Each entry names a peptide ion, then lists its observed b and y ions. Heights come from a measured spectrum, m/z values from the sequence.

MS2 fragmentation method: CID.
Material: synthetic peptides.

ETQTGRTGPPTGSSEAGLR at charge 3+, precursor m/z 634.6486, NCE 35
231.098 2 [b2]
273.156 1 [y5^2+]
288.203 1 [y2]
316.672 1 [y6^2+]
337.167 1 [b6^2+]
345.224 9 [y3]
359.156 1 [b3]
360.188 2 [y7^2+]
387.691 1 [b7^2+]
388.698 2 [y8^2+]
416.201 17 [b8^2+]
416.262 17 [y4]
460.204 4 [b4]
464.728 3 [b9^2+]
487.749 5 [y10^2+]
513.254 2 [b10^2+]
517.225 1 [b5]
536.275 55 [y11^2+]
545.304 18 [y5]
563.778 4 [b11^2+]
564.786 27 [y12^2+]
615.310 27 [y13^2+]
673.326 3 [b6]
679.321 1 [b14^2+]
693.360 13 [y14^2+]
719.368 10 [y7]
721.871 100 [y15^2+]
743.842 5 [b15^2+]
772.395 92 [y16^2+]
774.374 3 [b7]
776.390 26 [y8]
779.361 2 [b16^2+]
831.396 9 [b8]
836.424 39 [y17^2+]
877.437 10 [y9]
886.948 1 [y18^2+]
928.448 1 [b9]
974.490 22 [y10]
1025.501 1 [b10]
1071.543 5 [y11]
1128.564 1 [y12]
1183.570 1 [b12]
1229.612 1 [y13]

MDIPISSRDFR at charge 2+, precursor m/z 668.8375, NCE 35
247.075 1 [b2]
322.187 70 [y2]
360.159 1 [b3]
437.214 1 [y3]
440.735 1 [y7^2+]
450.734 1 [b8^2+]
457.212 1 [b4]
489.262 5 [y8^2+]
508.247 1 [b9^2+]
545.804 100 [y9^2+]
570.296 1 [b5]
593.315 1 [y4]
603.317 1 [y10^2+]
657.328 1 [b6]
680.347 1 [y5]
744.360 1 [b7]
767.379 1 [y6]
880.464 1 [y7]
900.461 1 [b8]
977.516 1 [y8]
1015.488 76 [b9]
1090.600 1 [y9]
1162.556 1 [b10]
1205.627 1 [y10]

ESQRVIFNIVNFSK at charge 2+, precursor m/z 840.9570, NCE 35
234.145 1 [y2]
345.140 3 [b3]
381.213 23 [y3]
411.229 1 [y7^2+]
430.735 7 [b7^2+]
487.756 8 [b8^2+]
495.256 42 [y4]
501.242 18 [b4]
541.306 5 [y9^2+]
544.298 21 [b9^2+]
593.833 7 [b10^2+]
594.325 42 [y5]
600.310 15 [b5]
707.409 19 [y6]
713.394 55 [b6]
724.388 30 [b12^2+]
732.920 9 [y12^2+]
767.904 14 [b13^2+]
776.436 90 [y13^2+]
821.452 23 [y7]
860.462 26 [b7]
968.520 31 [y8]
974.505 36 [b8]
1081.604 14 [y9]
1087.589 74 [b9]
1180.672 14 [y10]
1186.658 100 [b10]
1300.701 42 [b11]
1336.774 3 [y11]
1447.769 29 [b12]
1464.832 1 [y12]
1534.801 16 [b13]
1551.864 2 [y13]

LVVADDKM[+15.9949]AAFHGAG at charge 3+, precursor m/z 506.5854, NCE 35
171.082 1 [y4^2+]
204.098 1 [y3]
213.160 12 [b2]
280.135 1 [y6^2+]
312.228 2 [b3]
315.653 1 [y7^2+]
341.157 1 [y4]
371.211 1 [b7^2+]
383.265 1 [b4]
389.171 1 [y8^2+]
444.728 1 [b8^2+]
453.219 1 [y9^2+]
480.247 1 [b9^2+]
488.225 2 [y5]
498.292 1 [b5]
510.732 1 [y10^2+]
515.766 1 [b10^2+]
559.262 1 [y6]
568.245 3 [y11^2+]
589.300 1 [b11^2+]
603.764 20 [y12^2+]
613.319 1 [b6]
630.299 1 [y7]
653.298 100 [y13^2+]
657.829 1 [b12^2+]
686.340 1 [b13^2+]
702.832 4 [y14^2+]
721.858 1 [b14^2+]
741.414 1 [b7]
777.335 1 [y8]
888.450 1 [b8]
905.430 1 [y9]
959.487 1 [b9]
1020.457 1 [y10]
1135.484 1 [y11]

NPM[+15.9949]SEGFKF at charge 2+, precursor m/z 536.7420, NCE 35
166.086 8 [y1]
212.103 3 [b2]
294.181 21 [y2]
314.160 1 [y5^2+]
359.138 3 [b3]
431.194 13 [y7^2+]
441.250 3 [y3]
446.170 3 [b4]
454.203 7 [b8^2+]
479.721 100 [y8^2+]
498.271 14 [y4]
575.213 4 [b5]
627.314 4 [y5]
632.234 3 [b6]
714.346 14 [y6]
779.303 29 [b7]
861.381 7 [y7]
907.398 13 [b8]
958.434 1 [y8]

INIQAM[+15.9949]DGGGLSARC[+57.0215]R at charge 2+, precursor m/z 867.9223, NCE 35
335.150 2 [y2]
341.218 2 [b3]
438.727 1 [y8^2+]
467.238 20 [y9^2+]
469.277 4 [b4]
491.251 1 [y3]
524.751 2 [y10^2+]
540.314 5 [b5]
562.288 1 [y4]
598.269 1 [y11^2+]
633.788 2 [y12^2+]
649.320 1 [y5]
687.349 2 [b6]
697.817 1 [y13^2+]
754.359 2 [y14^2+]
762.404 1 [y6]
802.376 31 [b7]
811.380 1 [y15^2+]
819.425 2 [y7]
859.398 35 [b8]
876.447 1 [y8]
916.419 6 [b9]
933.468 100 [y9]
1048.495 2 [y10]
1086.525 1 [b11]
1173.557 1 [b12]
1195.531 1 [y11]
1266.568 1 [y12]
1394.626 1 [y13]
1400.695 1 [b14]
1560.726 1 [b15]

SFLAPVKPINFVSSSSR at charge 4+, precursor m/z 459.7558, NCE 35
131.579 1 [y2^2+]
175.095 3 [y3^2+]
175.119 3 [y1]
218.611 1 [y4^2+]
235.108 18 [b2]
262.127 4 [y5^2+]
262.151 4 [y2]
311.661 3 [y6^2+]
348.192 6 [b3]
349.183 3 [y3]
372.226 1 [b7^2+]
385.196 4 [y7^2+]
407.891 1 [y11^3+]
419.229 8 [b4]
436.215 6 [y4]
442.217 25 [y8^2+]
473.265 46 [y13^3+]
477.295 1 [b9^2+]
516.282 2 [b5]
523.247 88 [y5]
534.638 54 [y15^3+]
547.285 1 [y10^2+]
583.661 3 [y16^3+]
607.850 100 [b11^2+]
611.333 1 [y11^2+]
615.350 2 [b6]
622.315 3 [y6]
657.384 6 [b12^2+]
660.867 1 [y12^2+]
700.900 7 [b13^2+]
709.394 11 [y13^2+]
743.445 1 [b7]
744.912 1 [y14^2+]
769.384 1 [y7]
801.454 1 [y15^2+]
831.448 1 [b16^2+]
953.582 1 [b9]
996.511 1 [y9]
1067.625 3 [b10]
1214.693 1 [b11]

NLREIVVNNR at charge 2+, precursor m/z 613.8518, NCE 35
175.119 4 [y1]
228.134 9 [b2]
289.162 7 [y2]
313.685 1 [b5^2+]
363.219 1 [b6^2+]
384.235 24 [b3]
403.205 24 [y3]
422.238 1 [y7^2+]
500.288 24 [y8^2+]
502.273 46 [y4]
513.278 26 [b4]
526.796 2 [b9^2+]
556.830 27 [y9^2+]
601.342 57 [y5]
626.362 20 [b5]
714.426 63 [y6]
725.430 66 [b6]
824.499 66 [b7]
843.468 100 [y7]
938.542 30 [b8]
999.569 1 [y8]
1052.585 37 [b9]

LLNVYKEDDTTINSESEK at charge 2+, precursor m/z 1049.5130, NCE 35
341.218 14 [b3]
363.187 14 [y3]
440.287 10 [b4]
492.230 4 [y4]
504.746 2 [y9^2+]
562.259 1 [y10^2+]
579.262 15 [y5]
596.298 1 [b10^2+]
603.350 15 [b5]
619.773 1 [y11^2+]
684.294 1 [y12^2+]
693.305 51 [y6]
703.364 1 [b12^2+]
731.445 4 [b6]
748.342 7 [y13^2+]
760.386 1 [b13^2+]
806.389 21 [y7]
829.873 13 [y14^2+]
860.488 25 [b7]
868.423 1 [b15^2+]
879.407 18 [y15^2+]
907.437 25 [y8]
936.429 46 [y16^2+]
975.515 37 [b8]
976.460 15 [b17^2+]
992.971 12 [y17^2+]
1008.484 83 [y9]
1090.542 47 [b9]
1123.511 50 [y10]
1191.589 7 [b10]
1238.538 51 [y11]
1292.637 9 [b11]
1367.581 100 [y12]
1405.721 22 [b12]
1495.676 63 [y13]
1519.764 10 [b13]
1606.796 4 [b14]
1658.739 55 [y14]
1735.839 14 [b15]
1757.808 3 [y15]
1822.870 2 [b16]
1871.850 2 [y16]
1951.913 4 [b17]

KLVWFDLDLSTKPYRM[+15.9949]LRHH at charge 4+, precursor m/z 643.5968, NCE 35
188.112 1 [y4^3+]
225.122 2 [y3^2+]
237.124 1 [y5^3+]
242.186 2 [b2]
264.171 1 [b4^2+]
289.157 1 [y6^3+]
293.136 1 [y2]
341.255 3 [b3]
343.512 1 [y7^3+]
355.182 1 [y5^2+]
395.218 1 [b6^2+]
418.561 1 [y9^3+]
433.232 1 [y6^2+]
449.237 2 [y3]
452.244 3 [y10^3+]
481.254 6 [y11^3+]
509.274 2 [b8^2+]
514.764 1 [y7^2+]
515.289 1 [b13^3+]
527.334 3 [b4]
557.291 5 [y13^3+]
562.321 1 [y4]
563.290 18 [y8^2+]
565.816 1 [b9^2+]
569.643 1 [b14^3+]
621.677 3 [b15^3+]
633.328 5 [y15^3+]
674.402 3 [b5]
677.862 11 [y10^2+]
682.351 5 [y16^3+]
708.383 4 [b17^3+]
709.356 5 [y5]
721.378 14 [y11^2+]
744.377 39 [y17^3+]
760.417 4 [b18^3+]
772.430 4 [b13^2+]
777.920 100 [y12^2+]
789.429 8 [b6]
835.433 14 [y13^2+]
865.457 2 [y6]
891.975 8 [y14^2+]
902.513 2 [b7]
932.012 1 [b15^2+]
949.489 11 [y15^2+]
1005.529 1 [b16^2+]
1017.540 20 [b8]
1023.023 17 [y16^2+]
1028.521 1 [y7]
1116.063 7 [y17^2+]
1125.573 1 [y8]
1130.625 2 [b9]
1165.597 1 [y18^2+]
1208.651 1 [b19^2+]
1217.656 1 [b10]
1253.668 1 [y9]
1318.704 1 [b11]
1441.748 1 [y11]

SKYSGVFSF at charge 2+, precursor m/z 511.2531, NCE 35
166.086 39 [y1]
216.134 14 [b2]
253.118 36 [y2]
262.129 6 [b5^2+]
379.198 7 [b3]
385.198 1 [b7^2+]
400.187 73 [y3]
428.714 83 [b8^2+]
466.230 24 [b4]
499.255 7 [y4]
523.251 1 [b5]
556.277 14 [y5]
622.320 100 [b6]
643.309 7 [y6]
769.388 47 [b7]
806.372 30 [y7]
856.420 65 [b8]